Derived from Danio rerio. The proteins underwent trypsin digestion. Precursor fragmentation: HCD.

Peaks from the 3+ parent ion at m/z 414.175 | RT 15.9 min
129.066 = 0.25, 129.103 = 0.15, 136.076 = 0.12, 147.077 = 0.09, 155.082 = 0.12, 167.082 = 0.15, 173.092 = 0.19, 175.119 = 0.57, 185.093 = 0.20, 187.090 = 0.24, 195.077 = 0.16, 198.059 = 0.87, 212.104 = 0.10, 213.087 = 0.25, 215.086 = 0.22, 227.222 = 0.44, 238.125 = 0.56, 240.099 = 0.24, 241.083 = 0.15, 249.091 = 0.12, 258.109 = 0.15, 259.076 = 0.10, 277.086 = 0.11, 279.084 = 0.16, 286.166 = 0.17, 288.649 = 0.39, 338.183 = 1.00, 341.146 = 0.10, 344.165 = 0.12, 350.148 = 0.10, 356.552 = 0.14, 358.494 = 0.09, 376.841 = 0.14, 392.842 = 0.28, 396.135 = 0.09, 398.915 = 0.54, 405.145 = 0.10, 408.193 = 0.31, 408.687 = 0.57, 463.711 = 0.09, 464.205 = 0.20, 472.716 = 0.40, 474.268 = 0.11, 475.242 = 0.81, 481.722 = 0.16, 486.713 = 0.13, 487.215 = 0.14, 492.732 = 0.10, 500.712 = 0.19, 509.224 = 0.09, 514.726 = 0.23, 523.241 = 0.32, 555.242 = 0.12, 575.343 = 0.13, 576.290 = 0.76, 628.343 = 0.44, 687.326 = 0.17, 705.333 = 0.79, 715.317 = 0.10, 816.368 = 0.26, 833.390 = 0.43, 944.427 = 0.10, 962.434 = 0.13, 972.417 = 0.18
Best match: MM[Oxidation]EQETHYR
How sure: likely
Other contenders: M[Oxidation]MEQETHYR, long shot
The site of the modification is ambiguous.
Source protein: MICOS complex subunit MIC60 (immt, Q6PFS4)
Taxon: Danio rerio
Neutral mass: 1239.503 Da
Ions assigned (top candidate): 175.12 -> y1 | 338.18 -> y2 | 475.24 -> y3 | 238.13 -> y3^2 | 576.29 -> y4 | 288.65 -> y4^2 | 705.33 -> y5 | 833.39 -> y6 | 962.43 -> y7 | 481.72 -> y7^2 | 555.24 -> y8^2 | 279.08 -> b2 | 687.33 -> y5-H2O | 344.17 -> y5-H2O^2 | 816.37 -> y6-NH3 | 408.19 -> y6-H2O^2 | 408.69 -> y6-NH3^2 | 944.43 -> y7-H2O | 472.72 -> y7-H2O^2 | 523.24 -> y8-CH4SO^2 | 215.09 -> b2-CH4SO | 392.84 -> precursor-CH4SO^3 | 240.10 -> internal-EQ-H2O | 249.09 -> internal-M[Oxidation]E-CO | 258.11 -> internal-EQ | 259.08 -> internal-M[Oxidation]E-H2O | 277.09 -> internal-M[Oxidation]E | 405.15 -> internal-M[Oxidation]EQ | 136.08 -> imm. Y